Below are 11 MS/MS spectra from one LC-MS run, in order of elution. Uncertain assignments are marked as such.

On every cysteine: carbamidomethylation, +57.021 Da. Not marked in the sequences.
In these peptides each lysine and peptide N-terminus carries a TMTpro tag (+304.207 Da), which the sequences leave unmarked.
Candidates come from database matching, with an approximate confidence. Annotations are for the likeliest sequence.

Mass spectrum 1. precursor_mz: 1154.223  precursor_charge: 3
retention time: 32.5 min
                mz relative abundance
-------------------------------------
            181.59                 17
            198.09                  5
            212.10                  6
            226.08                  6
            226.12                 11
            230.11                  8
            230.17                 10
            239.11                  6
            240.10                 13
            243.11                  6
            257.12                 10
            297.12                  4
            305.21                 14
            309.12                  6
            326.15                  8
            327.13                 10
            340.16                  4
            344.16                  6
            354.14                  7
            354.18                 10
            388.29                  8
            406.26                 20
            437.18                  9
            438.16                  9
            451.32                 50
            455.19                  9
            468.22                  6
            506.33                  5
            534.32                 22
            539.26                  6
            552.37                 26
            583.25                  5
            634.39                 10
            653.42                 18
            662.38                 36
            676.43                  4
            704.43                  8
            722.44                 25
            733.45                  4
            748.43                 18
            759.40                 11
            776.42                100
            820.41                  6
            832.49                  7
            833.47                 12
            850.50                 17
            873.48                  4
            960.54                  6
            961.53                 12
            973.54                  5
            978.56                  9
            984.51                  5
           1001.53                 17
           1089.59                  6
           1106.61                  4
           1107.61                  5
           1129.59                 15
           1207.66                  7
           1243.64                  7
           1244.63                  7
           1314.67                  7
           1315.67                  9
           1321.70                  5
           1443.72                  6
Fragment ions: 451.32 = y1, 552.37 = y2, 653.42 = y3, 820.41 = y4, 406.26 = b1, 534.32 = b2, 662.38 = b3, 776.42 = b4, 873.48 = b5, 1001.53 = b6, 1129.59 = b7, 1243.64 = b8, 1314.67 = b9, 722.44 = y4-H3PO4, 850.50 = y5-H3PO4, 978.56 = y6-H3PO4, 1106.61 = y7-H3PO4, 1207.66 = y8-H3PO4, 1321.70 = y9-H3PO4, 759.40 = b4-NH3, 984.51 = b6-NH3, 506.33 = a2, 634.39 = a3, 748.43 = a4, 973.54 = a6, 212.10 = int(NP), 226.12 = int(PQ), 230.11 = int(TQ), 243.11 = int(QN), 257.12 = int(QQ), 326.15 = int(QNT-H2O), 340.16 = int(QNP), 344.16 = int(QNT), 354.18 = int(PQQ), 468.22 = int(QQNP), 539.26 = int(PQQNA), 305.21 = intact tag, 1107.61 = y7-H3PO4 isotope, 1244.63 = b8 isotope, 1315.67 = b9 isotope
Matches:
  TQQNPQQNAQQNTQQNTQQQS(+79.97)TTK - confident
From protein: Skeleton-binding protein 1 (PF3D7_0501300, Q8I487)
Taxon: Plasmodium falciparum

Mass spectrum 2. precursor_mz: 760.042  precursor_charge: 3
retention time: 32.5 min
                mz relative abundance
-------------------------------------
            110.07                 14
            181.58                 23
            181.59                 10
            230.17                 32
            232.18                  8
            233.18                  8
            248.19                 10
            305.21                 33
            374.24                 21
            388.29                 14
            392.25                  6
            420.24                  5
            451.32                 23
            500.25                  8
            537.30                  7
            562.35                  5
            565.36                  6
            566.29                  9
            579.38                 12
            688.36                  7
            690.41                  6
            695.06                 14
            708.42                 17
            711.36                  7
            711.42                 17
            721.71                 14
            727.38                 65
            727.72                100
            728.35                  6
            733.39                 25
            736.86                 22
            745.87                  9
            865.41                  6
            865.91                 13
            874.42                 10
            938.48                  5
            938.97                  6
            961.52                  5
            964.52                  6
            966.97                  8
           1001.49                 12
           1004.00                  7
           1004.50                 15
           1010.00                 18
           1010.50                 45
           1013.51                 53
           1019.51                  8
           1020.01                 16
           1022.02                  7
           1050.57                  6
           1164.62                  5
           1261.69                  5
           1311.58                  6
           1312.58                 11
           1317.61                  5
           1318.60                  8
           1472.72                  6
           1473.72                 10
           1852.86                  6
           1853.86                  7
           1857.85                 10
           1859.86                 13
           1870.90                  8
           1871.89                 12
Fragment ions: 451.32 = y1, 579.38 = y2, 708.42 = y3, 1050.57 = y6, 1164.62 = y7, 562.35 = y2-NH3, 690.41 = y3-H2O, 537.30 = b2-H3PO4, 1472.72 = b10-H3PO4, 736.86 = b10-H3PO4(2+), 865.41 = b12-H3PO4(2+), 727.38 = prec-H3PO4(3+), 110.07 = H immonium, 305.21 = intact tag, 727.72 = prec-H3PO4(3+) isotope, 1473.72 = b10-H3PO4 isotope
Matches:
  S(+79.97)YGREHNINDEQK - confident
From protein: J domain-containing protein (PF3D7_1142100, Q8IHU4)
Taxon: Plasmodium falciparum

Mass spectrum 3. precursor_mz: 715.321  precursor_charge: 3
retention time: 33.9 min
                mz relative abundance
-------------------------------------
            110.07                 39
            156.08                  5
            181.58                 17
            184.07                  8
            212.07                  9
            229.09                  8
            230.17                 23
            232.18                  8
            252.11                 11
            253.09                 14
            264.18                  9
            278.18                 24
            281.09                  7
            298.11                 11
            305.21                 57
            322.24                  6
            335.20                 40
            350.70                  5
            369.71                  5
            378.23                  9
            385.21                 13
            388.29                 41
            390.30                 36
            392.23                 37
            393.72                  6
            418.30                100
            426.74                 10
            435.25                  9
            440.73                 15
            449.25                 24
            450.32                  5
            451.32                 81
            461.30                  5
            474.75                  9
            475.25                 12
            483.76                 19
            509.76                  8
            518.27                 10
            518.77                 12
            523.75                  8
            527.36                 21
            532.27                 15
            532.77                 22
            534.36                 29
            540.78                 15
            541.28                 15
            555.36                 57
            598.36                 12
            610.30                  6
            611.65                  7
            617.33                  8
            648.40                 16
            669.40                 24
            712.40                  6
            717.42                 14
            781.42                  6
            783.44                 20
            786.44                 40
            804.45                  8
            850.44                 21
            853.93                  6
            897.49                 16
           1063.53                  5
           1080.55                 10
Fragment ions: 451.32 = y1, 598.36 = y2, 712.40 = y3, 418.30 = b1, 555.36 = b2, 278.18 = b2(2+), 669.40 = b3, 335.20 = b3(2+), 783.44 = b4, 392.23 = b4(2+), 897.49 = b5, 449.25 = b5(2+), 534.36 = y2-CH4SO, 648.40 = y3-CH4SO, 781.42 = y4-H3PO4, 440.73 = b5-NH3(2+), 483.76 = b6-H3PO4(2+), 1080.55 = b7-H3PO4, 540.78 = b7-H3PO4(2+), 390.30 = a1, 527.36 = a2, 229.09 = int(NN), 252.11 = int(HN), 110.07 = H immonium, 305.21 = intact tag, 541.28 = b7-H3PO4(2+) isotope
Matches:
  LHNNNS(+79.97)NSS(+79.97)NM(+15.99)K - likely
  LHNNNS(+79.97)NS(+79.97)SNM(+15.99)K - unlikely
The peaks do not settle the modification site.
From protein: Uncharacterized protein (PF3D7_1227600, Q8I5E2)
Taxon: Plasmodium falciparum

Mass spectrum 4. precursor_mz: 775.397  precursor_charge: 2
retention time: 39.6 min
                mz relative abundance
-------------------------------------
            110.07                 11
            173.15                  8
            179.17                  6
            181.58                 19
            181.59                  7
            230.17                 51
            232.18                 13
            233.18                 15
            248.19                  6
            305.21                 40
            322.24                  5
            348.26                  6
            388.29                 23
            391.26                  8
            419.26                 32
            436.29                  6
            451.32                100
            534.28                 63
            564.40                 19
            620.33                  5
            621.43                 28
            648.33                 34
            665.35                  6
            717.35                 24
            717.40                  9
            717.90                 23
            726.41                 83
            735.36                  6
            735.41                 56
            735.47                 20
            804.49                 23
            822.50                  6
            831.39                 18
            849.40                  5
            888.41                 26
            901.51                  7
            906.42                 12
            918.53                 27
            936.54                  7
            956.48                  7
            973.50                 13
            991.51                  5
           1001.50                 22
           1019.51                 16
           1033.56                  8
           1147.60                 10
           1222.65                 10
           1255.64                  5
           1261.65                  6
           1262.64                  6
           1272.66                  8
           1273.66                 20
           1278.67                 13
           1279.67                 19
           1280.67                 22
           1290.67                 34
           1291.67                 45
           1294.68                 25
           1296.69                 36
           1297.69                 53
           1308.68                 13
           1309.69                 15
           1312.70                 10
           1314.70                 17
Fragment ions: 451.32 = y1, 564.40 = y2, 621.43 = y3, 735.47 = y4, 419.26 = b1, 534.28 = b2, 648.33 = b3, 804.49 = y5-H3PO4, 918.53 = y6-H3PO4, 1033.56 = y7-H3PO4, 717.35 = b4-H3PO4, 831.39 = b5-H3PO4, 888.41 = b6-H3PO4, 1001.50 = b7-H3PO4, 391.26 = a1, 620.33 = a3, 726.41 = prec-H3PO4(2+), 305.21 = intact tag
Matches:
  NDNS(+79.97)NGIK - confident
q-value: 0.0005
From protein: PIPK domain-containing protein (PF3D7_1412400, Q8ILX0)
Taxon: Plasmodium falciparum

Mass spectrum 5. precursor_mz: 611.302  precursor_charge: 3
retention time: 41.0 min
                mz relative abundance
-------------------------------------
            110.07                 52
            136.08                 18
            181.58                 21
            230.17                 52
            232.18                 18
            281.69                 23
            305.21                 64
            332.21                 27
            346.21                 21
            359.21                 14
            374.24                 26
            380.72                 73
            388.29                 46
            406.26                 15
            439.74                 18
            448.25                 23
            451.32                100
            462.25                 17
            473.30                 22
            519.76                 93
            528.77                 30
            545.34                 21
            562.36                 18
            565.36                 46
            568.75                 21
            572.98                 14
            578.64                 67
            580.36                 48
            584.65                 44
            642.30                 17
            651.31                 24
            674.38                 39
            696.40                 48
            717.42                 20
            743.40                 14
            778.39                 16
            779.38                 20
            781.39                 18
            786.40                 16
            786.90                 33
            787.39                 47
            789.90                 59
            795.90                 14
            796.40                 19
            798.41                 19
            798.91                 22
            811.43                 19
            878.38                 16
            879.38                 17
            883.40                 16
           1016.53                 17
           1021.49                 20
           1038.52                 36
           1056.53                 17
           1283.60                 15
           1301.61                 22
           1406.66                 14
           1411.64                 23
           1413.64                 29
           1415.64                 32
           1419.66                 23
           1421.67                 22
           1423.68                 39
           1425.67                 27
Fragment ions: 451.32 = y1, 565.36 = y2, 696.40 = y3, 811.43 = y4, 406.26 = b1, 562.36 = b2, 281.69 = b2(2+), 346.21 = b3(2+), 568.75 = b6(2+), 545.34 = b2-NH3, 674.38 = b3-NH3, 380.72 = b4-H3PO4(2+), 462.25 = b5-H3PO4(2+), 1038.52 = b6-H3PO4, 519.76 = b6-H3PO4(2+), 1283.60 = b8-H3PO4, 642.30 = b8-H3PO4(2+), 578.64 = prec-H3PO4(3+), 136.08 = Y immonium, 305.21 = intact tag
Matches:
  TRES(+79.97)YDMNK - confident
From protein: Uncharacterized protein (PF3D7_0726400, C0H4P4)
Taxon: Plasmodium falciparum

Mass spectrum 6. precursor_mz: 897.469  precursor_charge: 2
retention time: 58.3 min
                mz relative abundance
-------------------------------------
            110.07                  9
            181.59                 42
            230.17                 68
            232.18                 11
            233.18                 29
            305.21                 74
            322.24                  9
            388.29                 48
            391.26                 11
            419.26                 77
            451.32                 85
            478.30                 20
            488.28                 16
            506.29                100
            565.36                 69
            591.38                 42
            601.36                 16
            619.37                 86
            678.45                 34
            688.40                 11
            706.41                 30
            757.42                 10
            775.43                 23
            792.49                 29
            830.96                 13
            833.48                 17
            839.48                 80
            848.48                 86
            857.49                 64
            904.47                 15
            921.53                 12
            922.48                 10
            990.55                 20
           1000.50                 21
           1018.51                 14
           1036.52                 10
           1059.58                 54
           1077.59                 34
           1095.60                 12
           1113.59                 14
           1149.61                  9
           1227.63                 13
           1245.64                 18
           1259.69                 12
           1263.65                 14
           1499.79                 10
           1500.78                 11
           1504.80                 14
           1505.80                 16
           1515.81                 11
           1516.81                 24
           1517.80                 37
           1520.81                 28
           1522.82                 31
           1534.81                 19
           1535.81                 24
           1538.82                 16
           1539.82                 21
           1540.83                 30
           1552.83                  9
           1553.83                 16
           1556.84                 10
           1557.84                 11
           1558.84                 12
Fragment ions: 451.32 = y1, 565.36 = y2, 678.45 = y3, 792.49 = y4, 921.53 = y5, 419.26 = b1, 506.29 = b2, 619.37 = b3, 706.41 = b4, 990.55 = y6-H3PO4, 1077.59 = y7-H3PO4, 488.28 = b2-H2O, 601.36 = b3-H2O, 688.40 = b4-H2O, 775.43 = b5-H3PO4, 904.47 = b6-H3PO4, 1018.51 = b7-H3PO4, 1245.64 = b9-H3PO4, 391.26 = a1, 478.30 = a2, 591.38 = a3, 848.48 = prec-H3PO4(2+), 305.21 = intact tag
Matches:
  NSISS(+79.97)ENLNK - confident
From protein: E3 ubiquitin-protein ligase CHIP (PF3D7_0707700, Q8IC12)
Taxon: Plasmodium falciparum

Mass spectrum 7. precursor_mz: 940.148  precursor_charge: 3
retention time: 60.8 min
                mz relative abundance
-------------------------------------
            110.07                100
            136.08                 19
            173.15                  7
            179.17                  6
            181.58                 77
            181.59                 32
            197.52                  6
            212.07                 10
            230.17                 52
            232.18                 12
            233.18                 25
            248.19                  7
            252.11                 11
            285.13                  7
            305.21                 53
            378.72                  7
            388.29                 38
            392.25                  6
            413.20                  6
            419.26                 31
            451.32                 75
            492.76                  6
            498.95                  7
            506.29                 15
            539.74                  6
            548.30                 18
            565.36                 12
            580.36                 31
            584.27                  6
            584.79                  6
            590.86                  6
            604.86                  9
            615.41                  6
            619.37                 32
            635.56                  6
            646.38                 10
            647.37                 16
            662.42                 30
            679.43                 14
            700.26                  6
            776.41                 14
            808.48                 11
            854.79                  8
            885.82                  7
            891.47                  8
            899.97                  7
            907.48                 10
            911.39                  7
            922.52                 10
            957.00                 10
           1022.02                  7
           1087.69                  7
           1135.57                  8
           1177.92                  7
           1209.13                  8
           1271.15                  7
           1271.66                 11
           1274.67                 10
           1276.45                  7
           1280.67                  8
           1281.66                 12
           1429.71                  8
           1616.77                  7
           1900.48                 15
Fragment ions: 451.32 = y1, 580.36 = y2, 679.43 = y3, 808.48 = y4, 922.52 = y5, 1429.71 = y9, 1022.02 = y11(2+), 419.26 = b1, 548.30 = b2, 647.37 = b3, 776.41 = b4, 604.86 = b5(2+), 646.38 = b6-H3PO4(2+), 899.97 = b10-H3PO4(2+), 957.00 = b11-H3PO4(2+), 1135.57 = b14-H3PO4(2+), 619.37 = a3, 907.48 = prec-H3PO4(3+), 136.08 = Y immonium, 305.21 = intact tag
Matches:
  NEVEKT(+79.97)SYEQNEVEK - probable
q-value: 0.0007
From protein: Nucleoporin NUP116/NSP116, putative (PF3D7_1473700, Q8IKA0)
Taxon: Plasmodium falciparum

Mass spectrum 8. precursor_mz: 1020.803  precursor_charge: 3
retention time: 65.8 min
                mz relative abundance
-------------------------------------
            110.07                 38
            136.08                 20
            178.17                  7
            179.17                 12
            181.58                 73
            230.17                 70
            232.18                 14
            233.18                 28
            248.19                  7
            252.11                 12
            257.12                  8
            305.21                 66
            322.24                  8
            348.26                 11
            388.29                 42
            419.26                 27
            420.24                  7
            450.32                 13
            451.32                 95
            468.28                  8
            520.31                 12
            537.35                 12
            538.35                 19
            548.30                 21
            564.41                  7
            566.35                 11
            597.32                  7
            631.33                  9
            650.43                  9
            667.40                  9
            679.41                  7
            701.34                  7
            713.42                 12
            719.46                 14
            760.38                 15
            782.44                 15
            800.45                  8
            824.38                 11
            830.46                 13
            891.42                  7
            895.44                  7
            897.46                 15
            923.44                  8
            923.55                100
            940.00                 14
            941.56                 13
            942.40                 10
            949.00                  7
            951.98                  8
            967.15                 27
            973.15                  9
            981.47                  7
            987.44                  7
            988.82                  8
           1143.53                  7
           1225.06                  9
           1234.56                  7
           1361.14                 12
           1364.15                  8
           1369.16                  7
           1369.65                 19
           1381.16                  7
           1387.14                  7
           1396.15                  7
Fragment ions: 451.32 = y1, 566.35 = y2, 713.42 = y3, 419.26 = b1, 548.30 = b2, 824.38 = b4, 987.44 = b5, 782.44 = y4-H3PO4, 897.46 = y5-H3PO4, 631.33 = b3-CH4SO, 760.38 = b4-CH4SO, 923.44 = b5-CH4SO, 1143.53 = b7-CH4SO, 520.31 = a2, 110.07 = H immonium, 136.08 = Y immonium, 305.21 = intact tag
Matches:
  NEM(+15.99)EYGYCEHKDS(+79.97)FDK - probable
  NEM(+15.99)EYGY(+79.97)CEHKDSFDK - unlikely
The peaks do not settle the modification site.
From protein: Nucleotidyltransferase, putative (PF3D7_1332400, A0A5K1K8X2)
Taxon: Plasmodium falciparum

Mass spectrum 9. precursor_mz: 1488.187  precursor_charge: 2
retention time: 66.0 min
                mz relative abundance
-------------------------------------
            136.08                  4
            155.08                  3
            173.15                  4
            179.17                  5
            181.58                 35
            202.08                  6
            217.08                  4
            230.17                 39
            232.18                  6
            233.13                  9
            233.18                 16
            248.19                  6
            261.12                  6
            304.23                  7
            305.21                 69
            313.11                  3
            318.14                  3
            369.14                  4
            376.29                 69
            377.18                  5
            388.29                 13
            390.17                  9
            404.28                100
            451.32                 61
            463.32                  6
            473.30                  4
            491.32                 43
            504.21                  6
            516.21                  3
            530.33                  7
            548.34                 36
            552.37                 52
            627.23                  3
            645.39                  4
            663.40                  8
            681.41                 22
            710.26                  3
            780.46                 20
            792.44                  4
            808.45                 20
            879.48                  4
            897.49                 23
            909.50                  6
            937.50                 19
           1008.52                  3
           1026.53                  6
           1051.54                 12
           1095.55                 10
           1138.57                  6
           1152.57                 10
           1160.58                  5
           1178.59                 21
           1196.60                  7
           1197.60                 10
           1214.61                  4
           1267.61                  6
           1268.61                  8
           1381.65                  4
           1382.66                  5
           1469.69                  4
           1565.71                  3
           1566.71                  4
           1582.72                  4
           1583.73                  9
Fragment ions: 451.32 = y1, 552.37 = y2, 681.41 = y3, 897.49 = y5, 1026.53 = y6, 404.28 = b1, 491.32 = b2, 548.34 = b3, 645.39 = b4, 808.45 = b5, 937.50 = b6, 1051.54 = b7, 1138.57 = b8, 1267.61 = b9, 1381.65 = b10, 1582.72 = b12, 663.40 = y3-H2O, 792.44 = y4-H2O, 879.48 = y5-H2O, 1008.52 = y6-H2O, 1095.55 = y7-H3PO4, 1196.60 = y8-H3PO4, 473.30 = b2-H2O, 530.33 = b3-H2O, 1565.71 = b12-NH3, 376.29 = a1, 463.32 = a2, 780.46 = a5, 909.50 = a6, 155.08 = int(GP), 202.08 = int(NS), 217.08 = int(SE), 233.13 = int(PY-CO), 261.12 = int(PY), 318.14 = int(GPY), 390.17 = int(PYE), 504.21 = int(PYEN), 136.08 = Y immonium, 305.21 = intact tag, 1197.60 = y8-H3PO4 isotope, 1268.61 = b9 isotope, 1382.66 = b10 isotope, 1566.71 = b12-NH3 isotope
Matches:
  VSGPYENSENSNVTS(+79.97)ESEETK - probable
  VSGPYENSENSNVT(+79.97)SESEETK - unlikely
  VSGPYENSENS(+79.97)NVTSESEETK - unlikely
The peaks do not settle the modification site.

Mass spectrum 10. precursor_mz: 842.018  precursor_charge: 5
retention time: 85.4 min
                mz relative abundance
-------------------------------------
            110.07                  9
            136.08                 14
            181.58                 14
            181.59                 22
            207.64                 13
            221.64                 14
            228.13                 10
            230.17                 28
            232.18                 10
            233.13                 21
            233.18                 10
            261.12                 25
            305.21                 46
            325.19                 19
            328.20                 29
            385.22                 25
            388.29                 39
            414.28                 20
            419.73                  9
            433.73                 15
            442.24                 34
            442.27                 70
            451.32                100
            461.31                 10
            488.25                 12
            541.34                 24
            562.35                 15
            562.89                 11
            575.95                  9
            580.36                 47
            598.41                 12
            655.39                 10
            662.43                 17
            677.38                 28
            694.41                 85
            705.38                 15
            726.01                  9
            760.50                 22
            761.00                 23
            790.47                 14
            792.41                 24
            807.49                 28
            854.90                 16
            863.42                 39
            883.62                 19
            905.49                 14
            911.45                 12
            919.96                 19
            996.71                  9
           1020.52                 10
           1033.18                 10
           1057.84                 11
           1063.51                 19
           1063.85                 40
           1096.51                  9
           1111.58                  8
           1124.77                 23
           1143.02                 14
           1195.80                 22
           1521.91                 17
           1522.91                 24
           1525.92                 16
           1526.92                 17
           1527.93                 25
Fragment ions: 451.32 = y1, 580.36 = y2, 694.41 = y3, 807.49 = y4, 442.27 = b1, 221.64 = b1(2+), 541.34 = b2, 655.39 = b3, 328.20 = b3(2+), 385.22 = b4(2+), 442.24 = b5(2+), 1111.58 = b7, 863.42 = b12(2+), 575.95 = b12(3+), 919.96 = b13(2+), 1057.84 = b21(3+), 562.35 = y2-H2O, 677.38 = y3-NH3, 790.47 = y4-NH3, 433.73 = b5-NH3(2+), 854.90 = b12-NH3(2+), 911.45 = b13-NH3(2+), 414.28 = a1, 228.13 = int(NL), 792.41 = int(KEDD), 110.07 = H immonium, 305.21 = intact tag
Matches:
  HVNNNLDNNRDDICS(+79.97)TDLKEDDILNEK - likely
  HVNNNLDNNRDDICST(+79.97)DLKEDDILNEK - unlikely
The peaks do not settle the modification site.
From protein: Uncharacterized protein (PF3D7_1121100, Q8IIF6)
Taxon: Plasmodium falciparum

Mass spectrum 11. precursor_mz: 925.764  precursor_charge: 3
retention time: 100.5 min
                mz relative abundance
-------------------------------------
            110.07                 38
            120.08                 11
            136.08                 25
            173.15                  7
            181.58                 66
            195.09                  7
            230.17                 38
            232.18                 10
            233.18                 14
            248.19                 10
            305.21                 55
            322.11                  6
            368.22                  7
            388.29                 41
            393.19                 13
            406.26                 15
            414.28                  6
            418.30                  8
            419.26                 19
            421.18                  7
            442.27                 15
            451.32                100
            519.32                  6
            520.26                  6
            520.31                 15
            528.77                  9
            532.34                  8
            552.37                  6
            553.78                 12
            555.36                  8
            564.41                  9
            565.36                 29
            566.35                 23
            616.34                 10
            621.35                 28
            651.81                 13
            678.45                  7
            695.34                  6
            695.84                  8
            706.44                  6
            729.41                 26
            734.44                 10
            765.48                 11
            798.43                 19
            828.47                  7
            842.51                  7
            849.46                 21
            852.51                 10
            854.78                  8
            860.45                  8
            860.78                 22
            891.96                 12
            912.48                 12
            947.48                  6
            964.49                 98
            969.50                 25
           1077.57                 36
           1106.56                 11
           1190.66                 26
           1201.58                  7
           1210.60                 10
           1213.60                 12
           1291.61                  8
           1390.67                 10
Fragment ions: 451.32 = y1, 566.35 = y2, 729.41 = y3, 406.26 = b1, 520.31 = b2, 621.35 = b3, 734.44 = b4, 849.46 = b5, 964.49 = b6, 1077.57 = b7, 1190.66 = b8, 798.43 = y4-H3PO4, 912.48 = y5-H3PO4, 969.50 = y6-H3PO4, 1106.56 = y7-H3PO4, 553.78 = y7-H3PO4(2+), 706.44 = a4, 195.09 = int(HG), 110.07 = H immonium, 136.08 = Y immonium, 305.21 = intact tag
Matches:
  TNTLDDIIVS(+79.97)DHGNS(+79.97)YDK - confident
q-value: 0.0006
From protein: Uncharacterized protein (PF3D7_0212500, O96205)
Taxon: Plasmodium falciparum

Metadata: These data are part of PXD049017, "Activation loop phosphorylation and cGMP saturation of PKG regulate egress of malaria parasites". Species: Plasmodium falciparum 3D7. The study examines how stimulation loop phosphorylation (T695) and cGMP binding regulate the Plasmodium falciparum cGMP-dependent protein kinase PKG during egress. Schizonts from a PKG-GFP control line and rapamycin-treated T695A and T695E mutant lines were synchronised with compound 2, released for 15 minutes, and profiled by TMTpro 18-plex phosphoproteomics. All conditions are mixed in each run. The peptides result from digestion with trypsin. Mass spectrometer Orbitrap Eclipse, fragmentation HCD.